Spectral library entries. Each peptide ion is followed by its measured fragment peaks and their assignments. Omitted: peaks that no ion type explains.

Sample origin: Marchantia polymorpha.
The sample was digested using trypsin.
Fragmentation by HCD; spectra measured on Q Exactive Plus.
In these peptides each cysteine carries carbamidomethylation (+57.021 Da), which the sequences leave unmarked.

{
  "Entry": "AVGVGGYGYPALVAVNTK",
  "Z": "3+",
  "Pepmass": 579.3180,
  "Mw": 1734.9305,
  "mz": [129.102, 130.086, 136.076, 143.118, 147.113, 171.112, 173.092, 228.134, 248.161, 258.144, 278.115, 282.180, 284.197, 335.133, 362.204, 386.203, 456.778, 461.274, 532.308, 631.375, 643.327, 661.324, 744.459, 806.379, 815.502, 824.387, 912.549, 992.470, 1105.575],
  "height": [4848, 1517, 9999, 8319, 2998, 5683, 753, 2768, 1476, 782, 846, 1444, 2013, 1279, 3230, 709, 3969, 2717, 7890, 5419, 1074, 1066, 3579, 1437, 2778, 2140, 7489, 1628, 666],
  "label": ["y1-18", "y1-17", "Y immonium", "a2", "y1", "b2", "y3-17^2", "b3", "y2", "y5-17^2", "internal-GGY", "internal-PAL", "internal-ALV", "internal-GGYG", "y3", "internal-AVNT", "y9^2", "y4", "y5", "y6", "b8-18", "b8", "y7", "b9-18", "y8", "b9", "y9", "b11", "b12"]
}
Reliability: 99%

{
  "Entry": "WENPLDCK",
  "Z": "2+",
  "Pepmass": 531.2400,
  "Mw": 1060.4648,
  "mz": [102.055, 129.102, 130.086, 147.112, 159.091, 288.133, 289.132, 307.142, 316.128, 413.142, 422.170, 522.723, 632.305, 729.320, 746.349, 857.378, 875.396],
  "height": [1089, 4108, 887, 2606, 9999, 1698, 910, 6617, 3049, 1097, 3212, 1848, 8820, 1071, 5754, 1169, 2757],
  "label": ["E immonium", "y1-18", "y1-17", "y1", "W immonium", "a2", "y2-18", "y2", "b2", "b3-17", "y3", "p-17^2", "y5", "y6-17", "y6", "y7-18", "y7"]
}
Reliability: 99%

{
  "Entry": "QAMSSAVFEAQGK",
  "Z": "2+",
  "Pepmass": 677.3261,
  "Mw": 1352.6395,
  "mz": [101.071, 102.055, 104.053, 120.081, 129.102, 130.086, 147.112, 159.076, 172.107, 182.091, 187.107, 200.102, 204.134, 313.132, 314.116, 314.181, 315.164, 331.144, 332.192, 401.150, 403.229, 532.270, 668.316, 679.337, 778.402, 849.441, 936.473, 1023.507, 1154.536],
  "height": [3613, 1467, 6284, 1758, 4580, 2025, 4353, 1090, 5122, 5444, 1124, 6635, 4648, 1522, 5385, 1543, 1659, 3366, 2173, 1972, 5165, 3291, 9999, 9911, 5810, 4316, 3625, 6118, 4487],
  "label": ["a1", "E immonium", "M immonium", "F immonium", "y1-18", "y1-17", "y1", "internal-SA", "a2", "b2-18", "y2-17", "b2", "y2", "b3-18", "b3-17", "y3-18", "y3-17", "b3", "y3", "b4-17", "y4", "y5", "p-18^2", "y6", "y7", "y8", "y9", "y10", "y11"]
}
Reliability: 99%

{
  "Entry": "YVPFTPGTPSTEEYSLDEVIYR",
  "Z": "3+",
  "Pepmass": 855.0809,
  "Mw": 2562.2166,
  "mz": [102.055, 120.080, 136.075, 155.080, 173.127, 175.118, 185.091, 201.122, 223.106, 229.116, 231.096, 235.143, 245.075, 245.127, 251.101, 256.127, 259.090, 263.137, 316.147, 321.155, 328.163, 338.180, 346.174, 357.175, 360.138, 415.181, 451.264, 500.248, 544.221, 550.331, 580.310, 601.294, 608.307, 661.357, 679.375, 707.284, 794.400, 841.888, 845.415, 850.899, 863.424, 892.420, 907.484, 969.454, 978.458, 994.514, 1028.973, 1157.577, 1286.621, 1406.640, 1516.709, 1700.789],
  "height": [1333, 837, 9999, 426, 736, 2898, 511, 646, 428, 489, 439, 4597, 604, 2773, 457, 910, 542, 1931, 619, 479, 2084, 4177, 6235, 378, 464, 656, 3598, 449, 1604, 2507, 573, 2374, 1764, 350, 3838, 466, 8925, 554, 652, 2170, 1423, 530, 4333, 1089, 2531, 7792, 350, 3872, 1671, 845, 520, 832],
  "label": ["E immonium", "F immonium", "Y immonium", "internal-PG", "internal-SL-28", "y1", "internal-PS", "internal-SL", "internal-YS-28", "internal-LD", "internal-TE", "a2", "internal-DE", "b2-18", "internal-YS", "internal-TPG", "internal-EE", "b2", "internal-SLD", "y2-17", "internal-PFT-18", "y2", "internal-PFT", "internal-TPGT", "internal-TEE", "internal-PSTE", "y3", "internal-PFTPG", "internal-PSTEE", "y4", "a5", "internal-PFTPGT", "b5", "y5-18", "y5", "internal-PSTEEY", "y6", "y14-18^2", "b8-18", "y14^2", "b8", "y15-18^2", "y7", "y17-18^2", "y17^2", "y8", "y18^2", "y9", "y10", "b13", "y12", "y14"]
}
Reliability: 99%